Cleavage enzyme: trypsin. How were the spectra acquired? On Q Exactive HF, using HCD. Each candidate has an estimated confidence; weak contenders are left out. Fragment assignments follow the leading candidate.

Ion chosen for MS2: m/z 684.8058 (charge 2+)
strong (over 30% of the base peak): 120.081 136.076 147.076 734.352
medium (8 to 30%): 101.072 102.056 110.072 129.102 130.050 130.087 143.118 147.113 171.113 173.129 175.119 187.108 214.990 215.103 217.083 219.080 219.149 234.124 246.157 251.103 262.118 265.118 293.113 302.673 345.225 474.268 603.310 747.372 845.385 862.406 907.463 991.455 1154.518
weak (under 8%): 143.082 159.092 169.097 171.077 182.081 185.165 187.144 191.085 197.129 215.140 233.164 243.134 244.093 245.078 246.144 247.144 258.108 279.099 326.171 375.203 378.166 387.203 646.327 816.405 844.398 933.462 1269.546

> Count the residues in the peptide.
A total of 11 residues.

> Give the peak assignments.
175.119 (y1), 246.157 (y2), 345.225 (y3), 474.268 (y4), 603.310 (y5), 734.352 (y6), 862.406 (y7), 991.455 (y8), 1154.518 (y9), 1269.546 (y10), 215.103 (b2), 378.166 (b3), 844.398 (y7-18), 845.385 (y7-17), 187.108 (a2), 101.072 (imm(Q)), 102.056 (imm(E)), 136.076 (imm(Y))

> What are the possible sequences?
VDYEQMEEVAR 0.90

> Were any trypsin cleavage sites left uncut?
No missed cleavages.

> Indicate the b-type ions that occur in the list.
b2 and b3.